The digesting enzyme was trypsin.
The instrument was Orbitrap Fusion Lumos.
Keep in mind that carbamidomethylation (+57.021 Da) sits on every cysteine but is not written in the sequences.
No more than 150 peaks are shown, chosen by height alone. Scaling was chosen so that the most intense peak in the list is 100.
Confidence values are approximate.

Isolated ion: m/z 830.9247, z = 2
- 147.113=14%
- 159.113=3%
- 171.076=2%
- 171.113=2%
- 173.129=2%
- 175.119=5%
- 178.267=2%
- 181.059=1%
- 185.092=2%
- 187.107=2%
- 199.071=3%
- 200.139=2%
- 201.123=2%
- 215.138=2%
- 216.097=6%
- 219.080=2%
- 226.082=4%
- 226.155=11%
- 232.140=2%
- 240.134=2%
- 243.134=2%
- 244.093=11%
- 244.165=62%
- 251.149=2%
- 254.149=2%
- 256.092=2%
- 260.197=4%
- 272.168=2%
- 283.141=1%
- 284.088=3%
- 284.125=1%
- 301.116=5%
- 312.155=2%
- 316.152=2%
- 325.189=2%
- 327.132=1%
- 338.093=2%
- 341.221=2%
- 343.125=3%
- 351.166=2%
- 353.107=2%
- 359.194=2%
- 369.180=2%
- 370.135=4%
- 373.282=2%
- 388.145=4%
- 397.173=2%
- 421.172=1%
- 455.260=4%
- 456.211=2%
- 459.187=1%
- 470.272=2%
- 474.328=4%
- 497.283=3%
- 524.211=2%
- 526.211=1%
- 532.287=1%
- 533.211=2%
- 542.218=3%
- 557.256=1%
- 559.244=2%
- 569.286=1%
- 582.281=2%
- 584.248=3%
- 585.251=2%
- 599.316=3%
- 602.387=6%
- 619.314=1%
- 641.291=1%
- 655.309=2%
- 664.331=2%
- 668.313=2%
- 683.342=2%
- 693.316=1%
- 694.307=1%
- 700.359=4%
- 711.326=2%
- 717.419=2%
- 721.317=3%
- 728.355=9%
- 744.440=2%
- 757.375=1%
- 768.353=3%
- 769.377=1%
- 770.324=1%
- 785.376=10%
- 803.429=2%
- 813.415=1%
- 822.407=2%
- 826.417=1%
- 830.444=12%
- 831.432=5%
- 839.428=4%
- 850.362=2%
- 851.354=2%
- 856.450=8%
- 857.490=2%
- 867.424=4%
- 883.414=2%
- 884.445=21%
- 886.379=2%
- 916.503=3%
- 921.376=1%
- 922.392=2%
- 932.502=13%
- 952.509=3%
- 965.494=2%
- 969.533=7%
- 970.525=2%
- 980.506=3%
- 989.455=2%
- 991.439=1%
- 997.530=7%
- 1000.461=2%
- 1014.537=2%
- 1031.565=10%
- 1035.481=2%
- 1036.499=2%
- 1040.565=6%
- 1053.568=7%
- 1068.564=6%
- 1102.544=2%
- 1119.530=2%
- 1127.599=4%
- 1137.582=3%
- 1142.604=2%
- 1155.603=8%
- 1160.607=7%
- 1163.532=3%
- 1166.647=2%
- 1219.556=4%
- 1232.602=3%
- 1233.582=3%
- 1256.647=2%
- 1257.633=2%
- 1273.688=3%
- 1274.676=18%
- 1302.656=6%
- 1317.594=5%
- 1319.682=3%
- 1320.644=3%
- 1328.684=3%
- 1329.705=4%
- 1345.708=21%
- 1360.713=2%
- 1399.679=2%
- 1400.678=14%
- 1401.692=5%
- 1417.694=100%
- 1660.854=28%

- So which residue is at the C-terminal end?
  K, that is, lysine.

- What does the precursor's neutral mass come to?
  Taking the proton mass 1.00728 off the m/z and then multiplying by 2 gives 1659.835 Da.

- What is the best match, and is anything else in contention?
  NEGSLEVTNDGATILK (prob. 99%)

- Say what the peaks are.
  - 147.11: y1
- 216.10: a2
- 226.08: b2-H2O
- 244.09: b2
- 260.20: y2
- 284.09: b3-NH3
- 301.12: b3
- 370.14: b4-H2O
- 373.28: y3
- 388.15: b4
- 474.33: y4
- 602.39: y6
- 711.33: b7-H2O
- 717.42: y7
- 822.41: precursor-NH3(2+)
- 932.50: y9
- 1014.54: y10-NH3
- 1031.57: y10
- 1142.60: y11-H2O
- 1160.61: y11
- 1256.65: y12-NH3
- 1273.69: y12
- 1360.71: y13
Likely co-fragmented peptide: RIAEEEGVIASFDPK (2+), giving y2 244.17, y3 359.19, b4 470.27, b5 599.32, y6 664.33, b6 728.36, b7 785.38, b8 884.45, b9 997.53, b10 1068.56, b11 1155.60, b13 1417.69